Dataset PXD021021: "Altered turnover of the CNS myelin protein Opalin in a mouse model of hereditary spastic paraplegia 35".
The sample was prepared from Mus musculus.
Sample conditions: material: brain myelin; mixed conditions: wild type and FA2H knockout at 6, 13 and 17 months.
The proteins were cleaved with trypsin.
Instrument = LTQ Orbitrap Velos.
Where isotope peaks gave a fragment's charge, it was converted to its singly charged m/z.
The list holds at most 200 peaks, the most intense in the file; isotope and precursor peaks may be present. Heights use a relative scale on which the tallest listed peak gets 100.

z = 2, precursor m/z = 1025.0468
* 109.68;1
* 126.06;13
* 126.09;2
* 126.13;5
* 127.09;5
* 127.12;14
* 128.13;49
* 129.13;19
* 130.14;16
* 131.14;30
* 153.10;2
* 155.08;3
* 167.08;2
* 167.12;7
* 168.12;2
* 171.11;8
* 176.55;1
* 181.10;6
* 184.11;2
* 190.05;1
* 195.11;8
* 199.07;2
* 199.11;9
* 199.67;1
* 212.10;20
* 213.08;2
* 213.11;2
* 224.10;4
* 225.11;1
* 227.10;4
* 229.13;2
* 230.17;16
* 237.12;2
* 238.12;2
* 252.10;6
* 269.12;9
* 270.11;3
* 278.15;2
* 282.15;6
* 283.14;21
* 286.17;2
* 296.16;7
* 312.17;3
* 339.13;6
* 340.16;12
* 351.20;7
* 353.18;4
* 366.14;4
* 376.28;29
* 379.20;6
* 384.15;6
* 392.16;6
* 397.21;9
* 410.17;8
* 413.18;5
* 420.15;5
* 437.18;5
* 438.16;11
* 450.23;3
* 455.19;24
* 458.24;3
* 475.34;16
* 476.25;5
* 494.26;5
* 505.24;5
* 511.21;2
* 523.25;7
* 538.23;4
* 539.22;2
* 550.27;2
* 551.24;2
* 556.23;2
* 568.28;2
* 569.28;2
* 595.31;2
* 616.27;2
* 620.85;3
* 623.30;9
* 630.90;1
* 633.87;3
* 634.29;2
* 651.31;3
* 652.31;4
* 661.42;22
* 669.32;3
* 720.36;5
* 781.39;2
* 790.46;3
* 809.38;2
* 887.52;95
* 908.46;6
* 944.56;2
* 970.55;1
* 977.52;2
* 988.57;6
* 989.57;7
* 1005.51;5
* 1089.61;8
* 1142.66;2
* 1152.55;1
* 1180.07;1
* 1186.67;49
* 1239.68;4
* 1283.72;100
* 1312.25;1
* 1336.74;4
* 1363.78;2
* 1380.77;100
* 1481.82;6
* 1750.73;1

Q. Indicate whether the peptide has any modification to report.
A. Yes, the peptide has a TMT 6/10/11-plex tag on K17.

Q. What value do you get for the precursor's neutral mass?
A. M = (m/z − 1.00728) × 2 = 2048.079 Da.

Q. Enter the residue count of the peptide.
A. The peptide has 17 residues.

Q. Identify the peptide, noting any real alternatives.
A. DGPNALTPPPTTPEWVK[TMT6plex] (confidence 99%)

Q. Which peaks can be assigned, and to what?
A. 126.13 reporter ion, 127.09 int. GP-28, 127.12 reporter ion, 128.13 reporter ion, 129.13 reporter ion, 130.14 reporter ion, 131.14 reporter ion, 155.08 int. GP, 167.12 int. PP-28, 168.12 int. PP-28 iso1, 171.11 int. TP-28, 181.10 int. TP-18, 184.11 int. PN-28, 195.11 int. PP, 199.11 int. TP, 212.10 int. PN, 213.11 int. PN iso1, 227.10 int. PE, 230.17 tag ion, 252.10 b3-18, 269.12 int. GPN, 270.11 b3, 278.15 int. TPP-18, 283.14 int. PNA, 286.17 int. ALT, 296.16 int. TPP, 340.16 int. GPNA, 366.14 b4-18, 376.28 y1, 384.15 b4, 397.21 int. PPTT, 413.18 int. PEW, 437.18 b5-18, 438.16 b5-17, 455.19 b5, 475.34 y2, 494.26 int. PPPTT, 550.27 b6-18, 551.24 b6-17, 568.28 b6, 651.31 b7-18, 661.42 y3, 669.32 b7, 790.46 y4, 887.52 y5, 970.55 y6-18, 988.57 y6, 989.57 y6 iso1, 1089.61 y7, 1186.67 y8, 1283.72 y9, 1380.77 y10, 1481.82 y11

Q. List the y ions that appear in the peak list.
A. y1, y2, y3, y4, y5, y6, y7, y8, y9, y10 and y11.

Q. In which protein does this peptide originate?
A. Sodium/potassium-transporting ATPase subunit alpha-1 (Atp1a1, Q8VDN2), residues 75 to 91; number of other genes with the same peptide: 2.